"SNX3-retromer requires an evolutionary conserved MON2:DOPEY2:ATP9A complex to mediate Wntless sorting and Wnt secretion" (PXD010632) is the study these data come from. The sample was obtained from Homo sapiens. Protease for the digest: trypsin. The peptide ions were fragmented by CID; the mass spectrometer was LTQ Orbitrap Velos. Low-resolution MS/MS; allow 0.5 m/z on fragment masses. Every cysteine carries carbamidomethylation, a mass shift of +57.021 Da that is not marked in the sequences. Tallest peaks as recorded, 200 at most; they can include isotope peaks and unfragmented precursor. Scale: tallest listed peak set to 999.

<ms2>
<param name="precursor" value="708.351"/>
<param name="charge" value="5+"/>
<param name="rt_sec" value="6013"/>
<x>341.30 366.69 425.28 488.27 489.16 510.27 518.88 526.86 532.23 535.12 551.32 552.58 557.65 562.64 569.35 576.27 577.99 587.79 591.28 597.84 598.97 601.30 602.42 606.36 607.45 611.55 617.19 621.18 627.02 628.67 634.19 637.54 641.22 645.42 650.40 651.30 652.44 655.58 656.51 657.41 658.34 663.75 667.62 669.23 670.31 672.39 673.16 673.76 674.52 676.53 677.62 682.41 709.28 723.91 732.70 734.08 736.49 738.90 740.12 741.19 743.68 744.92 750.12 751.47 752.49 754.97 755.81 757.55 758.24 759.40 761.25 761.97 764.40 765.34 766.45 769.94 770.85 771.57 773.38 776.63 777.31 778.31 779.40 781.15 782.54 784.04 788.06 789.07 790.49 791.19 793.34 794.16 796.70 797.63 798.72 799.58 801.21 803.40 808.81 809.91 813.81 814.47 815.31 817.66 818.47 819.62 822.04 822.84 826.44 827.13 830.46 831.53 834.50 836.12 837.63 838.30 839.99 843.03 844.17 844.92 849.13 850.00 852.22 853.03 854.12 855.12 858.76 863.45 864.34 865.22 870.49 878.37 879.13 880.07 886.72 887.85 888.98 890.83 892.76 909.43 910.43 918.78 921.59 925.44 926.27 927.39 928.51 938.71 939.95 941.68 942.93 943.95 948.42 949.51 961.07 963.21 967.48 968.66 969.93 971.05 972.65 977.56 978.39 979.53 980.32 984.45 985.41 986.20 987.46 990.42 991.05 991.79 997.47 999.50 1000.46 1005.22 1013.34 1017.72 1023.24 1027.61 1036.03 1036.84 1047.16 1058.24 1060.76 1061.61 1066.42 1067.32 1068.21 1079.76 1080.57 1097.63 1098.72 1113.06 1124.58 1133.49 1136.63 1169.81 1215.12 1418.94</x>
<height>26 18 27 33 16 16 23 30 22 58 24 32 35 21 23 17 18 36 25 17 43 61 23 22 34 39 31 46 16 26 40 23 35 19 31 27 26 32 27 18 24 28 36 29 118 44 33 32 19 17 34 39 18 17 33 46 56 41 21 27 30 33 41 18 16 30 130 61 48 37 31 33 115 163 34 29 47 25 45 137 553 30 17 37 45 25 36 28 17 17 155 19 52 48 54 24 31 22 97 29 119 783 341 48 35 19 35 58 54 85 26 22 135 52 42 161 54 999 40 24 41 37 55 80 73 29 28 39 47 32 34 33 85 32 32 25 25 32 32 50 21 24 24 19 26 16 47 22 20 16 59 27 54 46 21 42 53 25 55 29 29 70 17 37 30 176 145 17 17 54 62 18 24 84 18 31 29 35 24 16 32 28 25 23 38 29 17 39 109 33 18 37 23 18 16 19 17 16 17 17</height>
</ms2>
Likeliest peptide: GIDFK(+8)EDGNILGHK(+8)LEYNYNSHNVYIM(ox)ADK(+8) (high)
Chemical formula: C138[13C]18H233N35[15N]6O50S
Intensity explained: 16%
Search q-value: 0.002
Source protein: Green fluorescent protein (GFP, P42212)
Residues whose order the peaks leave open: G1-K5, E6-G8, G12-K14, L15-H22, Y25-I26, A28-K30
Annotation: 341.30 y3, 488.27 y4, 764.40 y6, 863.45 y7, 977.56 y8, 999.50 y16^2, 776.63 y19^3, 814.47 y20^3, 569.35 b5, 870.49 b8, 984.45 b9, 670.31 a6, 978.39 y8+i